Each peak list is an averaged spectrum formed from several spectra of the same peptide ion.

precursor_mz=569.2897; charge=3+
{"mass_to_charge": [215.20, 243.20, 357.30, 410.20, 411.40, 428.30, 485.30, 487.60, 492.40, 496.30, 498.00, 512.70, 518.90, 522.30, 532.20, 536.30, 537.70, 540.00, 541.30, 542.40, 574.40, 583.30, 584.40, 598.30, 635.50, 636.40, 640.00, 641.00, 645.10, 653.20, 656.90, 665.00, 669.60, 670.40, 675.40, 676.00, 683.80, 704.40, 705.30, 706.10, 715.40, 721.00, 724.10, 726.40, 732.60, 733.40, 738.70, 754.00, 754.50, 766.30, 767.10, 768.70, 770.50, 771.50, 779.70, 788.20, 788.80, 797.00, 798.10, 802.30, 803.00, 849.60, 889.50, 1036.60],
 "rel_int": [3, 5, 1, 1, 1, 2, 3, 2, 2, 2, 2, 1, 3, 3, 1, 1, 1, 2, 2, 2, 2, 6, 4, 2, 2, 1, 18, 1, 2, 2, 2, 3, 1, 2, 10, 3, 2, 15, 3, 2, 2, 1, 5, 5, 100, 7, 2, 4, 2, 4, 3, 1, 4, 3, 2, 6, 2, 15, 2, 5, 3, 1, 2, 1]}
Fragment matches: 732.60 -> y13²⁺ | 640.00 -> y11²⁺ | 797.00 -> y14²⁺ | 675.40 -> y12²⁺ | 583.30 -> y10²⁺ | 726.40 -> y7 | 215.20 -> a2 | 518.90 -> y9²⁺ | 485.30 -> y4 | 541.30 -> b5
Possible sequences:
1. LENAIEFYGAISHNK [99%]
Mods: none
Formula: C77H116N20O24
Monoisotopic mass: 1704.8471 Da
Backbone bonds with an ion: 8 of 14
Source protein: Adenylate cyclase (cyaA, P00936)
Organism: Escherichia coli
Stretches of unproven order: F7-Y8, G9-I11, S12-K15

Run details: Species: Escherichia coli. Fragmentation was done with CID. Expect fragment mass errors of up to 0.5 m/z.